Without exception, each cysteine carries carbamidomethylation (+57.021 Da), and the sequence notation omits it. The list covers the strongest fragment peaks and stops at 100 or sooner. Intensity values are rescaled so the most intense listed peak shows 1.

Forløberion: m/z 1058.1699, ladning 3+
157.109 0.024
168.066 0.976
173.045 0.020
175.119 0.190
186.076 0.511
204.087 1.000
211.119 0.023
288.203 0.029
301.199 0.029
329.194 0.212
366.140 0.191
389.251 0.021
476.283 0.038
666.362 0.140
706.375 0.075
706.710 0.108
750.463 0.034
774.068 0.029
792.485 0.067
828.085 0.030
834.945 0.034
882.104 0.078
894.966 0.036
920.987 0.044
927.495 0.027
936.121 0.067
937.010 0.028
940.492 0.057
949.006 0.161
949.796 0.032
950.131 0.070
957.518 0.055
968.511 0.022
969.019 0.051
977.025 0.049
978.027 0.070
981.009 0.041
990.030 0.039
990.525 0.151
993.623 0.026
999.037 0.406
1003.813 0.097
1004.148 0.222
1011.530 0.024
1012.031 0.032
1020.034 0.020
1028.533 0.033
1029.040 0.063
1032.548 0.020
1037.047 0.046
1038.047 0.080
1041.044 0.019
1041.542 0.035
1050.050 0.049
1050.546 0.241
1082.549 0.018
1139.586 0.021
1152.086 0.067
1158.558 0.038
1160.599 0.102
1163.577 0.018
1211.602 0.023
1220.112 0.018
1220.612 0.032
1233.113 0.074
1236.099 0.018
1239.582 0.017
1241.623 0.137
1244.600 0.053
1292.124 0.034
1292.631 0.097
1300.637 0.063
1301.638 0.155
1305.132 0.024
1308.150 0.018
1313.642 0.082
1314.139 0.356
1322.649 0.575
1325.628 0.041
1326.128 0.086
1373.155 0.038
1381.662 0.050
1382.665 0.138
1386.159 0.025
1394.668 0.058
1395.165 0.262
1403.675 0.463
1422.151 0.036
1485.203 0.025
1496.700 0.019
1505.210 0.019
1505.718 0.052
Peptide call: TARPPLREQQFN[Glycan:HexNAc3Hex4]STIR selected as M+1
Confidence in the match: good, 90%
Formula: C130H215N31O60
Monoisotopic mass: 3170.4726 Da
Matched intensity: 51%
Cleavages seen: 6 of 15
Observed mass: 3171.488 Da (M+1 peak)
Ions assigned:
175.12: y1
288.20: y2
389.25: y3
476.28: y4
329.19: b3
792.49: b7
157.11: y1-H2O
301.20: a3
168.07: HexNAc-2H2O
186.08: HexNAc-H2O
204.09: HexNAc
366.14: HexHexNAc
706.38: Y1+++
774.07: Y2+++
828.09: Y3+++
882.10: Y4+++
936.12: Y5+++
957.52: Y0++
1241.62: Y3++
1322.65: Y4++
1403.68: Y5++
706.71: Y1+++ isotope

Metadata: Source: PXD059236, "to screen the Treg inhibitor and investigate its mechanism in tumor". The sample analysed here came from Homo sapiens. Sample details: strain: HEK293T expressing RUNX1-Clu-Myc; genotype: overexpression of RUNX1-Clu-Myc; treatment: MG132 then Lanatoside C; dose: MG132 5 µM; time: MG132 1 h, then Lanatoside C 6 h. Proteolysis was carried out with trypsin. Precursors were fragmented using HCD; instrument: Orbitrap Fusion Lumos.